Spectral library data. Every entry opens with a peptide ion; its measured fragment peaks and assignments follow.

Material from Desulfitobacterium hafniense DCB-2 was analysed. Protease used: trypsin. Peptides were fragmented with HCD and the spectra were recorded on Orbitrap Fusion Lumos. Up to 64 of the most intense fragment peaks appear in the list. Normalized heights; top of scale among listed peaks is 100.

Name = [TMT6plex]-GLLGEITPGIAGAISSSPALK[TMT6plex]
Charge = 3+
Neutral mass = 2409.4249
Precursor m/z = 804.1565
1. 155.083	19 "PG internal"
2. 157.135	4
3. 169.099	4 "PA internal"
4. 172.109	6
5. 178.254	36
6. 230.172	22 "cleaved tag"
7. 240.173	14
8. 240.463	3
9. 252.136	4
10. 268.168	15 "PGI internal"
11. 283.142	4
12. 285.195	4
13. 311.211	4
14. 327.626	3
15. 329.231	6 "y(4)²⁺"
16. 339.206	10 "PGIA internal"
17. 354.180	3
18. 357.217	5
19. 368.232	9
20. 369.216	3 "ITPG internal"
21. 372.284	4 "a(2)"
22. 376.280	27 "y(1)"
23. 396.228	4 "PGIAG internal"
24. 400.280	8 "b(2)"
25. 404.380	3
26. 409.941	4
27. 414.239	12
28. 428.312	4
29. 439.271	3
30. 445.894	3
31. 457.285	13
32. 467.265	6 "PGIAGA internal"
33. 475.600	3
34. 485.276	4
35. 489.365	19 "y(2)"
36. 513.366	11 "b(3)"
37. 525.317	4
38. 560.403	10 "y(3)"
39. 570.386	12 "b(4)"
40. 576.382	5
41. 654.896	4
42. 657.456	67 "y(4)"
43. 671.434	11 "a(5)"
44. 699.431	55 "b(5)"
45. 744.489	19 "y(5)"
46. 774.475	3
47. 784.518	7 "a(6)"
48. 812.515	55 "b(6)"
49. 831.521	18 "y(6)"
50. 869.537	10
51. 885.568	6 "a(7)"
52. 895.553	34 "b(7)-H2O"
53. 909.577	3
54. 913.563	100 "b(7)"
55. 918.554	39 "y(7)"
56. 985.388	3
57. 1031.637	9 "y(8)"
58. 1067.638	30 "b(9)"
59. 1159.704	6 "y(10)"
60. 1173.872	3
61. 1180.725	6 "b(10)"
62. 1230.734	8 "y(11)"
63. 1252.759	4
64. 1380.822	4
Confidence: 99%

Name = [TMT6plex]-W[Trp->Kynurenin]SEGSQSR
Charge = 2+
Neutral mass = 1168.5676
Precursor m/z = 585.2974
1. 100.077	8
2. 100.382	10
3. 101.072	10 "imm. Q"
4. 102.730	8
5. 107.119	7
6. 112.530	8
7. 116.072	46
8. 121.567	8
9. 122.652	7
10. 134.082	8
11. 135.551	8
12. 137.301	9
13. 142.088	14
14. 145.973	8
15. 146.083	20
16. 153.181	9
17. 158.094	35 "y(1)-NH3"
18. 161.814	10
19. 175.121	66 "y(1)"
20. 178.249	82
21. 178.256	68
22. 185.797	11
23. 201.833	11
24. 211.956	12
25. 229.086	10
26. 230.172	71 "cleaved tag"
27. 240.884	10
28. 245.127	20 "y(2)-NH3"
29. 247.199	67
30. 261.146	12
31. 273.215	15
32. 301.210	14
33. 301.623	11
34. 325.473	12
35. 346.618	12
36. 363.149	17
37. 416.195	12
38. 420.249	43 "b(1)"
39. 463.086	14
40. 490.468	13
41. 503.627	13
42. 507.282	30 "b(2)"
43. 534.268	42 "y(5)"
44. 615.407	17
45. 636.325	25 "b(3)"
46. 693.345	32 "b(4)"
47. 731.145	12
48. 750.344	38 "y(7)"
49. 752.386	20 "a(5)"
50. 780.380	22 "b(5)"
51. 797.406	15
52. 905.382	17
53. 908.439	14 "b(6)"
54. 923.393	65
55. 932.435	14
56. 940.418	30
57. 967.777	12
58. 994.439	18
59. 1011.457	100
60. 1014.468	54
Confidence: 90%

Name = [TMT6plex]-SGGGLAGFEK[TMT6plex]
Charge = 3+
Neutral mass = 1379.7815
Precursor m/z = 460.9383
1. 102.056	2 "imm. E"
2. 119.050	4
3. 120.082	79 "imm. F"
4. 136.077	59
5. 173.151	2
6. 176.161	2
7. 177.104	30 "GF-CO internal"
8. 188.162	2
9. 205.099	4 "GF internal"
10. 230.173	33 "cleaved tag"
11. 244.160	4 "y(2)-H2O²⁺"
12. 249.126	6 "FE-CO internal"
13. 273.215	2
14. 274.644	2
15. 277.121	2 "FE internal"
16. 278.116	3
17. 289.210	2 "a(1)"
18. 301.210	6
19. 317.206	6 "b(1)"
20. 358.233	3
21. 359.253	2 "y(1)-NH3"
22. 374.228	4 "b(2)"
23. 376.280	70 "y(1)"
24. 390.259	2
25. 398.264	2
26. 402.259	3
27. 403.254	2 "a(3)"
28. 418.255	2
29. 430.254	18
30. 431.250	11 "b(3)"
31. 433.302	7
32. 487.276	8
33. 487.313	18 "y(2)-H2O"
34. 488.272	100 "b(4)"
35. 503.308	8
36. 504.321	2
37. 504.789	2
38. 505.324	82 "y(2)"
39. 513.292	8
40. 523.350	3
41. 531.303	45
42. 548.280	3
43. 572.363	2
44. 573.362	60 "a(5)"
45. 580.372	8
46. 588.325	3
47. 600.361	3
48. 601.357	80 "b(5)"
49. 616.393	9
50. 626.378	5
51. 644.390	27
52. 645.402	2
53. 652.393	12 "y(3)"
54. 661.378	2
55. 671.363	4
56. 672.395	24 "b(6)"
57. 689.374	4
58. 701.421	3 "a(7)"
59. 709.415	24 "y(4)"
60. 713.410	4
61. 729.416	36 "b(7)"
62. 758.432	25
63. 780.453	4 "y(5)"
64. 851.439	2
Confidence: 99%

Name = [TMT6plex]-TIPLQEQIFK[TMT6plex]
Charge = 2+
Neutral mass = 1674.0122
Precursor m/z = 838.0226
1. 120.082	6 "imm. F"
2. 136.077	21
3. 157.099	7
4. 167.083	7
5. 173.151	12
6. 175.121	8
7. 176.161	9
8. 178.248	16
9. 178.255	43
10. 183.151	9 "IP-CO internal"
11. 185.094	11
12. 188.162	8
13. 211.146	7 "IP internal"
14. 212.105	10
15. 230.172	97 "cleaved tag"
16. 230.179	12
17. 236.106	9
18. 254.116	7
19. 258.111	7 "QE internal"
20. 272.174	14
21. 287.195	19
22. 301.247	7
23. 303.226	30 "a(1)"
24. 313.211	11
25. 323.138	9
26. 331.221	100 "b(1)"
27. 339.206	23 "PLQ internal"
28. 341.151	8
29. 351.135	6
30. 362.564	6
31. 369.145	7
32. 372.284	9
33. 376.280	41 "y(1)"
34. 400.279	6
35. 416.312	31 "a(2)"
36. 426.294	8 "b(2)-H2O"
37. 444.307	67 "b(2)"
38. 458.286	24
39. 468.250	11 "PLQE internal"
40. 523.350	55 "y(2)"
41. 539.345	14
42. 577.360	12
43. 596.309	14 "PLQEQ internal"
44. 605.355	24
45. 626.452	8 "a(4)"
46. 636.434	15 "y(3)"
47. 654.445	16 "b(4)"
48. 674.861	7
49. 709.395	7 "PLQEQI internal"
50. 714.408	7
51. 723.430	17
52. 764.494	16 "y(4)"
53. 816.454	30
54. 822.499	11
55. 893.535	14 "y(5)"
56. 911.548	9 "b(6)"
57. 980.522	6
58. 1021.595	18 "y(6)"
59. 1039.610	20 "b(7)"
60. 1134.681	8 "y(7)"
61. 1153.584	6
62. 1154.586	9
63. 1231.735	52 "y(8)"
64. 1502.604	6
Confidence: 99%